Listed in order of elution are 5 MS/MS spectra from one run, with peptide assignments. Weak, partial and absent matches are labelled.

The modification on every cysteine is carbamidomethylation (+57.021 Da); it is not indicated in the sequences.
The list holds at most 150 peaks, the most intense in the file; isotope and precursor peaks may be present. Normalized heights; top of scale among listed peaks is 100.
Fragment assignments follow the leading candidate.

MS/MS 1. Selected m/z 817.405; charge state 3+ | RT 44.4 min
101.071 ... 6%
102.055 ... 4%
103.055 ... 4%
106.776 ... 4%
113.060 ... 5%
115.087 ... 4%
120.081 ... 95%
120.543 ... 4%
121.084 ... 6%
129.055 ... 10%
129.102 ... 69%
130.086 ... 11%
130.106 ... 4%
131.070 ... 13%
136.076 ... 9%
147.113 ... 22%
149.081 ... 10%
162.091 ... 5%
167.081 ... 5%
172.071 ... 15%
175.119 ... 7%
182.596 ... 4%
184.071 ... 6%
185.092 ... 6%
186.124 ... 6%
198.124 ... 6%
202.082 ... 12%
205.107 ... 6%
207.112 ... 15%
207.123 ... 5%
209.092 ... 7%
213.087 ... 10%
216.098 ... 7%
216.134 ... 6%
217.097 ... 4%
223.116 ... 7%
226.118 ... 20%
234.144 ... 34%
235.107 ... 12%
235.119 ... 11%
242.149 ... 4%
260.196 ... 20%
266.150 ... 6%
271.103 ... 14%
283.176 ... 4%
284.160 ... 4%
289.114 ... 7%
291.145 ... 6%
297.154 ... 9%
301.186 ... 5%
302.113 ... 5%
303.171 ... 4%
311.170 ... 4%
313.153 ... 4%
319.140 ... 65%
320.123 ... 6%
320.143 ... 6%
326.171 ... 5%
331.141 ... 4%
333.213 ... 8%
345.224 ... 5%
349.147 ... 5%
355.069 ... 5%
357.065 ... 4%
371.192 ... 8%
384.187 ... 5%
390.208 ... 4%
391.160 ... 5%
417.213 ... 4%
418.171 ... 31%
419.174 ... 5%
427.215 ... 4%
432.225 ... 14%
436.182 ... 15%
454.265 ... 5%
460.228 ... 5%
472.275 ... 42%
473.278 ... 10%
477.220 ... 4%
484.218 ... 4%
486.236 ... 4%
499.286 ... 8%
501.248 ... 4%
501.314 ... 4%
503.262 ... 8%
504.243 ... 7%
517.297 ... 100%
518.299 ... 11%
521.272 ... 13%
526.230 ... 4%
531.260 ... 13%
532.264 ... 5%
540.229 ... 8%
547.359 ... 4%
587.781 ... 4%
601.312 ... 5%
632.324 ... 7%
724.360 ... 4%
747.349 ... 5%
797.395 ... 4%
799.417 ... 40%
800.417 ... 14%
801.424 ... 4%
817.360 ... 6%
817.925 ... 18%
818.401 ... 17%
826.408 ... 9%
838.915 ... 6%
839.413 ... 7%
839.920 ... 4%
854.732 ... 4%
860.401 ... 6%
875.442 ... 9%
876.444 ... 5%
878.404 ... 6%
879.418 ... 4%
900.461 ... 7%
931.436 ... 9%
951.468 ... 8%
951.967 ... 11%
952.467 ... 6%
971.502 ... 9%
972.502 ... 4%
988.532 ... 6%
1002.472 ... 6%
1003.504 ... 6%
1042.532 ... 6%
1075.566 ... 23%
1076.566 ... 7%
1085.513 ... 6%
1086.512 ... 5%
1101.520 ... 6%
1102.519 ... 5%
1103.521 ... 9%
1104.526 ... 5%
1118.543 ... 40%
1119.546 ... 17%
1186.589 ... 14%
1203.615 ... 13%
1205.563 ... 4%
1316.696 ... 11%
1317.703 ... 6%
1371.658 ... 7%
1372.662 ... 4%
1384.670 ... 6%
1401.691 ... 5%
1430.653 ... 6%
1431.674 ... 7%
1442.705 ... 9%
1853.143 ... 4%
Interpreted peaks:
147.113 y1 +K
260.196 y2 +L
472.275 y4 +PD
601.312 y5 +E
799.417 y7 +PT
900.461 y8 +T
971.502 y9 +A
1042.532 y10 +A
1371.658 y14
1442.705 y15 +A
838.915 y17 2+ +PH
951.468 y19 2+ +PQ
235.107 b2 +FS
349.147 b3 +N
436.182 b4 +S
129.102 y1-H2O
130.086 y1-NH3
454.265 y4-H2O
217.097 b2-H2O
331.141 b3-H2O
418.171 b4-H2O
531.260 b5-H2O
1118.543 b11-H2O
207.112 a2
271.103 internal SNS-H2O
289.114 internal SNS
326.171 internal PDL
371.192 internal ATPT
460.228 internal PQPH
477.220 internal PHAGN
540.229 internal PTEPD
101.071 immonium Q
102.055 immonium E
120.081 immonium F
121.084 immonium F iso1
130.106 y1-H2O iso1
419.174 b4-H2O iso1
473.278 y4 iso1
532.264 b5-H2O iso1
800.417 y7 iso1
801.424 y7 iso2
839.413 y17 2+ iso1
839.920 y17 2+ iso2
951.967 y19 2+ iso1
952.467 y19 2+ iso2
972.502 y9 iso1
1119.546 b11-H2O iso1
1372.662 y14 iso1
Proposed sequence: FSNSIPQPHAGNSAAATPTEPDLK - confident
Probably mixed in: NGFIQSLKDDPSVSK (2+), giving b2 172.071, y2 234.144, b3 319.140, y3 333.213, b4 432.225, y5 517.297, y6 632.324, y7 747.349, y8 875.442, y9 988.532, y10 1075.566, y11 1203.615, y12 1316.696, b13 1401.691

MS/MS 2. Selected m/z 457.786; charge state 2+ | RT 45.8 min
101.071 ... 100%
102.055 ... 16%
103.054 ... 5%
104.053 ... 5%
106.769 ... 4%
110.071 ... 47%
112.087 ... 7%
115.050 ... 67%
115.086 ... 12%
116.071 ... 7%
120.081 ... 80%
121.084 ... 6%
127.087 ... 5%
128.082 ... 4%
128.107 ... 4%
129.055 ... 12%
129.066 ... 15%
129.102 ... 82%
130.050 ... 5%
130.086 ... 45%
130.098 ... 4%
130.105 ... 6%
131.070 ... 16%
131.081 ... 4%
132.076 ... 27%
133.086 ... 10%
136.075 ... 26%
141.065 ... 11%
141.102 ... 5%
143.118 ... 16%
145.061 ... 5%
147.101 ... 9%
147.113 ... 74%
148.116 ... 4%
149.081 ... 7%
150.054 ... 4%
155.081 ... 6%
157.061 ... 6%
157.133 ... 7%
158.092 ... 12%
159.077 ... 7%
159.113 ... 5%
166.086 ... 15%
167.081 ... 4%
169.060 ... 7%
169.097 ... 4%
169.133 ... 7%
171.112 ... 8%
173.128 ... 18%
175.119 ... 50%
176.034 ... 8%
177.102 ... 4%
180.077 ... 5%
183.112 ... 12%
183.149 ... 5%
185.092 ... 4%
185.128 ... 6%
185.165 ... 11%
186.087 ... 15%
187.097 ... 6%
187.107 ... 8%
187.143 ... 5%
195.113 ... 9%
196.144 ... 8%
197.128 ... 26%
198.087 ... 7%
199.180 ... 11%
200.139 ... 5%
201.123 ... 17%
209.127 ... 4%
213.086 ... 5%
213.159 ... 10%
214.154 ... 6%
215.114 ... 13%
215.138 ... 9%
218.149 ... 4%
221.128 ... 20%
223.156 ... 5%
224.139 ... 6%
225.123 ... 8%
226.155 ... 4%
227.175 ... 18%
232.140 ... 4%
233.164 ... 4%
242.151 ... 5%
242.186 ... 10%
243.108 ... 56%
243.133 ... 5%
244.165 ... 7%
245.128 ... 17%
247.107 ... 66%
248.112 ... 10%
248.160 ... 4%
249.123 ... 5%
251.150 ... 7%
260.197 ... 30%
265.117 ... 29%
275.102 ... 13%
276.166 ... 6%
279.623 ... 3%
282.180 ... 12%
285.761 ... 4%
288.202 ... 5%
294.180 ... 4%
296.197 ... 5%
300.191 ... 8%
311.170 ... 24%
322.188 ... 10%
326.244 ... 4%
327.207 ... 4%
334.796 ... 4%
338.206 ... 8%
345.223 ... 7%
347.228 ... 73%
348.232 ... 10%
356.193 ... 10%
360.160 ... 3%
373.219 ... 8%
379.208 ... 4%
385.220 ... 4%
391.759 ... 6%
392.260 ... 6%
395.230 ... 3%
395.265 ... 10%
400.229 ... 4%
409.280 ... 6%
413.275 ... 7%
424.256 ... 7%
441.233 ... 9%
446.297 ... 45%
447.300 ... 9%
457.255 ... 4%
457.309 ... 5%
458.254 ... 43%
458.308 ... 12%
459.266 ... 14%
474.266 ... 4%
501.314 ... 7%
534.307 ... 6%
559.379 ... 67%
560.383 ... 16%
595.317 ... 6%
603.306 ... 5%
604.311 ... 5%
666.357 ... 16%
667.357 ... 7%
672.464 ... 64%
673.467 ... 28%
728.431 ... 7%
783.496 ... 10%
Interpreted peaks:
147.113 y1 +K
260.197 y2 +L
347.228 y3 +S
446.297 y4 +V
559.379 y5 +L
672.464 y6 +L
115.050 b2 +GG
243.108 b3 +Q
356.193 b4 +L
129.102 y1-H2O
130.086 y1-NH3
242.186 y2-H2O
215.138 y4-NH3 2+
783.496 y7-NH3
391.759 y7-H2O 2+
215.114 a3
282.180 internal LVS-H2O
300.191 internal LVS
326.244 internal LLV
413.275 internal LLVS
101.071 immonium Q
148.116 y1 iso1
348.232 y3 iso1
392.260 y7-H2O 2+ iso1
447.300 y4 iso1
560.383 y5 iso1
673.467 y6 iso1
Proposed sequence: GGQLLVSLK - confident

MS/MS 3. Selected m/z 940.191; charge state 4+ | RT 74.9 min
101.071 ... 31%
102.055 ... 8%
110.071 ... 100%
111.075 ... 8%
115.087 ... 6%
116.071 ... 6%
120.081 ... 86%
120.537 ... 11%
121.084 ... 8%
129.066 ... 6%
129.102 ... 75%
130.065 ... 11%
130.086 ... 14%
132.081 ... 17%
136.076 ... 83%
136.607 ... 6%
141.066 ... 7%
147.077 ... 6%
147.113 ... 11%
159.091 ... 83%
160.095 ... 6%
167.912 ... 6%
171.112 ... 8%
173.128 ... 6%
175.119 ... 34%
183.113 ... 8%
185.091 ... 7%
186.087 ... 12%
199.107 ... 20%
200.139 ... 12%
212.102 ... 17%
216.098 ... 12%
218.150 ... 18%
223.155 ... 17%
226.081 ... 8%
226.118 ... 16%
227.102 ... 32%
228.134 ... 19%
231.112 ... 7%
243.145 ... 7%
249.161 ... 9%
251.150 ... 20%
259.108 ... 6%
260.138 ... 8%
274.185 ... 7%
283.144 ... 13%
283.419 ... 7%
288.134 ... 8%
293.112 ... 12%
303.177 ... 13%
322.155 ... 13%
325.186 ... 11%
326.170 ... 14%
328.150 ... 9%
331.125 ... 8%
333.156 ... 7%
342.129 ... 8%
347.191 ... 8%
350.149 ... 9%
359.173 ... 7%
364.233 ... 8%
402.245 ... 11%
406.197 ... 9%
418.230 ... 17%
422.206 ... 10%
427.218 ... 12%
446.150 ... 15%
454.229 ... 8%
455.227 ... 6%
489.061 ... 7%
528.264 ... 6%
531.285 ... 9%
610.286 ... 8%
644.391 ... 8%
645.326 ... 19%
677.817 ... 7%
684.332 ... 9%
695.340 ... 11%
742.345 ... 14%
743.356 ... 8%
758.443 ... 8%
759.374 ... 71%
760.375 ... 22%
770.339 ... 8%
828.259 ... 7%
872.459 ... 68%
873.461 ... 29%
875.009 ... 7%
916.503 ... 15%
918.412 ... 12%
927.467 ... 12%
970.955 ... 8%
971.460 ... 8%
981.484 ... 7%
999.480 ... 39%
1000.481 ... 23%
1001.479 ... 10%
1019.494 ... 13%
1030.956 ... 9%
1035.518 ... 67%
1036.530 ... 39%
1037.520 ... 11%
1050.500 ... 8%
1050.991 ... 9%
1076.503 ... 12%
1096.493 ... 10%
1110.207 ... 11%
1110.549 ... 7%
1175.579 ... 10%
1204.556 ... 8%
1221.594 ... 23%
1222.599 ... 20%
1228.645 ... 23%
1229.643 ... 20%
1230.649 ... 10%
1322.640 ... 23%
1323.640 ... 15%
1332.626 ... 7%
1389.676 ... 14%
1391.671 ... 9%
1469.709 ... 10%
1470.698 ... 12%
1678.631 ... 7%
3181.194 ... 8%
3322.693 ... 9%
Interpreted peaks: nothing assigned
Proposed sequence: no reliable match

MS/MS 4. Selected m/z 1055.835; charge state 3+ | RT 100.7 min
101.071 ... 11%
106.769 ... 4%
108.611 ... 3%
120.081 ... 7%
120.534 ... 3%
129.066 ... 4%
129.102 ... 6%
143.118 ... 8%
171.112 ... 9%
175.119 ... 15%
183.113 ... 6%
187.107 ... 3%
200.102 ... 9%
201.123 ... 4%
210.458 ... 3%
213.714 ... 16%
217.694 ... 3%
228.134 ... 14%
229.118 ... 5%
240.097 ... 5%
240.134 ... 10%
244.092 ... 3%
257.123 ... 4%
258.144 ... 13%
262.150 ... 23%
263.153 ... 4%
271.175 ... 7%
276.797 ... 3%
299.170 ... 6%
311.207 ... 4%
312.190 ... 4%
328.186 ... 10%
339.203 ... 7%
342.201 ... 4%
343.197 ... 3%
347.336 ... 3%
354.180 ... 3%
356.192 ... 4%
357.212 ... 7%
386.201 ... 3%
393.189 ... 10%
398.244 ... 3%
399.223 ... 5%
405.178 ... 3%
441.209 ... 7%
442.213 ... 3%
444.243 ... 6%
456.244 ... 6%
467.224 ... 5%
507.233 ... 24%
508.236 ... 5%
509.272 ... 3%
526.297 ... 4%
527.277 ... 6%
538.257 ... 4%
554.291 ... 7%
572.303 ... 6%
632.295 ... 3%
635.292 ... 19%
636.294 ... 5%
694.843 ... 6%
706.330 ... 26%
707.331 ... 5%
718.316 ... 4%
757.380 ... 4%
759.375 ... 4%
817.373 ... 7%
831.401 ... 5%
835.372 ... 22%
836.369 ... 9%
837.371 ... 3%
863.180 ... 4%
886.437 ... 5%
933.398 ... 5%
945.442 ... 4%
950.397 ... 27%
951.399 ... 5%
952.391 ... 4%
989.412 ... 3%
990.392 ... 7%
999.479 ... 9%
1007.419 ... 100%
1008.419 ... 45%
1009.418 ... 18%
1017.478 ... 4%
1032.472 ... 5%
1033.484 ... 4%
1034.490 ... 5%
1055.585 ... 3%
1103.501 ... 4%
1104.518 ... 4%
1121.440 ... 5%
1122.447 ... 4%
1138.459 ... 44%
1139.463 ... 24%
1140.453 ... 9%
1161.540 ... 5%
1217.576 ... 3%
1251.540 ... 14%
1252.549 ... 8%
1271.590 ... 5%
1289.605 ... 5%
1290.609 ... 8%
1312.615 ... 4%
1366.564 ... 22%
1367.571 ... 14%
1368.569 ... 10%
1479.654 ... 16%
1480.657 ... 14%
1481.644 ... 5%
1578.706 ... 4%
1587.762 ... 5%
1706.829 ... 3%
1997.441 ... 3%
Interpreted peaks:
175.119 y1 +R
262.150 y2 +S
393.189 y3 +M
507.233 y4 +N
635.292 y5 +Q
706.330 y6 +A
835.372 y7 +E
950.397 y8 +D
1007.419 y9 +G
1138.459 y10 +M
1251.540 y11 +L
1366.564 y12 +D
1479.654 y13 +L
1578.706 y14 +V
171.112 b2 +GL
258.144 b3 +S
357.212 b4 +V
444.243 b5 +S
572.303 b7 +GA
757.380 b10 +GGA
1161.540 b13 +FEQ
1289.605 b14 +Q
1587.762 b18
989.412 y9-H2O
990.392 y9-NH3
1121.440 y10-NH3
240.134 b3-H2O
339.203 b4-H2O
554.291 b7-H2O
886.437 b11-H2O
1271.590 b14-H2O
143.118 a2
129.066 internal GA
183.113 internal LS-H2O
187.107 internal SV
200.102 internal AQ
201.123 internal LS
228.134 internal QV
229.118 internal LD
257.123 internal QQ
299.170 internal QVA
328.186 internal VLD
342.201 internal LDL
356.192 internal QQV
399.223 internal AVLD
405.178 internal FEQ
101.071 immonium Q
120.081 immonium F
263.153 y2 iso1
508.236 y4 iso1
636.294 y5 iso1
707.331 y6 iso1
836.369 y7 iso1
837.371 y7 iso2
951.399 y8 iso1
1008.419 y9 iso1
1009.418 y9 iso2
1122.447 y10-NH3 iso1
1139.463 y10 iso1
1252.549 y11 iso1
1290.609 b14 iso1
1367.571 y12 iso1
1368.569 y12 iso2
1480.657 y13 iso1
Proposed sequence: GLSVSGAGGAFEQQVAGAVLDLMGDEAQNMSR - confident

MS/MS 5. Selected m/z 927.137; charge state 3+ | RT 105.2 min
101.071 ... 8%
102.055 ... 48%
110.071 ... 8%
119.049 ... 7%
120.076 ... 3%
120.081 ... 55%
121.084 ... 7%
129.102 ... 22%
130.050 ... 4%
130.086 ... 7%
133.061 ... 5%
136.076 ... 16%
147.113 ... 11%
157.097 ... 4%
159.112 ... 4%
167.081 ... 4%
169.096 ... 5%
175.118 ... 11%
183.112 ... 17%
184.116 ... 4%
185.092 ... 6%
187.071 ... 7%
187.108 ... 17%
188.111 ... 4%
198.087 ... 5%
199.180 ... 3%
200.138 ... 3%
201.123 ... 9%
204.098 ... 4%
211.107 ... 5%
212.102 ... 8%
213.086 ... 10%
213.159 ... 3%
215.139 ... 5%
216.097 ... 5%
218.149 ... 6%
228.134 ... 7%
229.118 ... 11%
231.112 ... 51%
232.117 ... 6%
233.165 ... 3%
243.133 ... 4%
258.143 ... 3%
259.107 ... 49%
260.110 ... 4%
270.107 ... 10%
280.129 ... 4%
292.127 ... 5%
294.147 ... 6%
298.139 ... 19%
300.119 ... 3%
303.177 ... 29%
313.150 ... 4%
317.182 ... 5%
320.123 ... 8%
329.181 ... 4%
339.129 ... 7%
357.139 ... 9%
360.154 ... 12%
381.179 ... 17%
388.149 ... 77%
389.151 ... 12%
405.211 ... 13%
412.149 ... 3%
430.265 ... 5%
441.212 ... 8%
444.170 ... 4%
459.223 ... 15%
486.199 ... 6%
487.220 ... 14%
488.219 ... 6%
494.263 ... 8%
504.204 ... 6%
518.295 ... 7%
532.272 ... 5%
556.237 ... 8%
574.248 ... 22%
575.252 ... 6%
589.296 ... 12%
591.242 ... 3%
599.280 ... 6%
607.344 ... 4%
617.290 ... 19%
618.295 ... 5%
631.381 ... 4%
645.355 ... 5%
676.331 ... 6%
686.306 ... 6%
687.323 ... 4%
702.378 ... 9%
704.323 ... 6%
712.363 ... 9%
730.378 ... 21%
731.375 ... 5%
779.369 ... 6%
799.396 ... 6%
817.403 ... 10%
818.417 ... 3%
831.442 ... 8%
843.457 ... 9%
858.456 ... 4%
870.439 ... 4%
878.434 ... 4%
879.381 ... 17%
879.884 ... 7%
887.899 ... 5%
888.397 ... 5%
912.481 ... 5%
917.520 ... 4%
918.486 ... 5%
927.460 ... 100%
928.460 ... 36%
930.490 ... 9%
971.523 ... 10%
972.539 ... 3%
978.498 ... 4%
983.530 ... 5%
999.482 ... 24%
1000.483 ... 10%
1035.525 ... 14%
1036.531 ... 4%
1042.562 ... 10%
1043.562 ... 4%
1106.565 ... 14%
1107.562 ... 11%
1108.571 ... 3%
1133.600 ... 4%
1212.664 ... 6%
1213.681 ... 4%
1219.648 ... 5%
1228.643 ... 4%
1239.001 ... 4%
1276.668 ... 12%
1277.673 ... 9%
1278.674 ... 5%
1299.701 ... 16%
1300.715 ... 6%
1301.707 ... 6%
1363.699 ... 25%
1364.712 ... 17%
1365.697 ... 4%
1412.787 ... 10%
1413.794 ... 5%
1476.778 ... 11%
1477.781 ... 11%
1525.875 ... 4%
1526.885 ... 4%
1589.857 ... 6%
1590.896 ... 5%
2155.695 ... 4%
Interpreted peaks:
147.113 y1 +K
294.147 y2 +M[+15.9949]
381.179 y3 +S
494.263 y4 +L
607.344 y5 +L
831.442 y7 +SH
978.498 y8 +F
1035.525 y9 +G
1106.565 y10 +A
1219.648 y11 +I
1276.668 y12 +G
1363.699 y13 +S
1476.778 y14 +I
1589.857 y15 +L
259.107 b2 +[-17.0265]-QF
388.149 b3 +E
487.220 b4 +V
574.248 b5 +S
129.102 y1-H2O
130.086 y1-NH3
317.182 y3-CH4SO
430.265 y4-CH4SO
971.523 y9-CH4SO
1042.562 y10-CH4SO
1212.664 y12-CH4SO
1299.701 y13-CH4SO
1412.787 y14-CH4SO
730.378 y14-NH3 2+
1525.875 y15-CH4SO
843.457 y16-NH3 2+
556.237 b5-H2O
231.112 a2
360.154 a3
459.223 a4
157.097 internal SP-CO
159.112 internal VS-CO
167.081 internal SP-H2O
169.096 internal VS-H2O
183.112 internal IS-H2O
185.092 internal SP
187.108 internal VS
201.123 internal IS
211.107 internal EV-H2O
213.086 internal PD
229.118 internal EV
258.143 internal ISG
270.107 internal PDG
292.127 internal GSF
300.119 internal SPD
329.181 internal SGIA
357.139 internal SPDG
405.211 internal GSFL
504.204 internal PDGSF
617.290 internal PDGSFL
101.071 immonium Q
102.055 immonium E
110.071 immonium H
120.081 immonium F
121.084 immonium F iso1
184.116 internal IS-H2O iso1
188.111 internal VS iso1
232.117 a2 iso1
260.110 b2 iso1
389.151 b3 iso1
488.219 b4 iso1
575.252 b5 iso1
618.295 internal PDGSFL iso1
1036.531 y9 iso1
1043.562 y10-CH4SO iso1
1107.562 y10 iso1
1108.571 y10 iso2
1277.673 y12 iso1
1278.674 y12 iso2
1300.715 y13-CH4SO iso1
1364.712 y13 iso1
1413.794 y14-CH4SO iso1
1477.781 y14 iso1
1526.885 y15-CH4SO iso1
Proposed sequence: [-17.0265]-QFEVSPDGSFLLISGIAGFSHLLSM[+15.9949]K - confident

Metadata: The biological source of the sample is Mus musculus. Sample details: strain: Fh1-/- clone 1 cell line; material: cells; genotype: Fh1 knockout; time: 48 hours culture; extract: RIME immunoprecipitation, on-bead tryptic digest. Digestion was done with trypsin. These are HCD spectra acquired on Q Exactive HF.